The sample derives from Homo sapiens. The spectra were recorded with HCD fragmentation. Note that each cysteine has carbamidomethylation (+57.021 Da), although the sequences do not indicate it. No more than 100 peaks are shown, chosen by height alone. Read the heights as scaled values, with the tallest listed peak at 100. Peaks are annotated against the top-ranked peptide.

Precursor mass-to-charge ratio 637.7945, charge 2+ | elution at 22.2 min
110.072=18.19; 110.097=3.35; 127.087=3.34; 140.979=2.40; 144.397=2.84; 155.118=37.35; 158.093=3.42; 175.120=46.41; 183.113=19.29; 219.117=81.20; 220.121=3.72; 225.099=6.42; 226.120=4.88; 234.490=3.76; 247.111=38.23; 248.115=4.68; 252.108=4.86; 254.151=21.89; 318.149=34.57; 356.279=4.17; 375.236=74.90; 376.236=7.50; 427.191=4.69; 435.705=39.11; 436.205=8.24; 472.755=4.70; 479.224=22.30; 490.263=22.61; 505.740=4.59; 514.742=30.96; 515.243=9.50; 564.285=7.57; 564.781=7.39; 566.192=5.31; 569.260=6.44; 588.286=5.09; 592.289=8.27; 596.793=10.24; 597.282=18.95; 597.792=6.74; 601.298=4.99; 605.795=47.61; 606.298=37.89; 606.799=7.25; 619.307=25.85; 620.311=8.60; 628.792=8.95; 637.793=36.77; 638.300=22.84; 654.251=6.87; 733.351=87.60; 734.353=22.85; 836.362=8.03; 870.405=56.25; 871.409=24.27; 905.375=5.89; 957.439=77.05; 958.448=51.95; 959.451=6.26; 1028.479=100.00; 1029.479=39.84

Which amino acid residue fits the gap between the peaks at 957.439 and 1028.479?
Observed difference: 71.040. Matching residue: alanine (A). Residue mass: 71.037.

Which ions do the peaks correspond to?
  175.120 y1
  375.236 y3
  490.263 y4
  619.307 y5
  733.351 y6
  870.405 y7
  435.705 y7^2+
  957.439 y8
  479.224 y8^2+
  1028.479 y9
  514.742 y9^2+
  247.111 b2
  318.149 b3
  158.093 y1-NH3
  601.298 y5-H2O
  427.191 y7-NH3^2+
  505.740 y9-H2O^2+
  183.113 b2-CH4SO
  254.151 b3-CH4SO
  592.289 b6-CH4SO
  219.117 a2
  605.795 p-CH4SO^2+
  628.792 p-H2O^2+
  637.793 p^2+
  225.099 internal-SH
  252.108 internal-HN
  110.072 imm. H
  220.121 a2 isotope
  248.115 b2 isotope
  376.236 y3 isotope
  436.205 y7^2+ isotope
  515.243 y9^2+ isotope
  606.298 p-CH4SO^2+ isotope
  606.799 p-CH4SO^2+ 2nd isotope
  620.311 y5 isotope
  638.300 p^2+ isotope
  734.353 y6 isotope
  871.409 y7 isotope
  958.448 y8 isotope
  959.451 y8 2nd isotope
  1029.479 y9 isotope

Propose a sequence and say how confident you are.
M[Oxidation]VASHNEDTVR
Confidence: near certain, 99%

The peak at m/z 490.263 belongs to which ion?
The peak at m/z 490.263 is the ion y4, which here means the last 4 residues (DTVR), charge 1+.

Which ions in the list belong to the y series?
y1, y3, y4, y5, y6, y7, y8 and y9.

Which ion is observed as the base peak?
The peak at m/z 1028.479 is the ion y9, which here means the last 9 residues (ASHNEDTVR), charge 1+.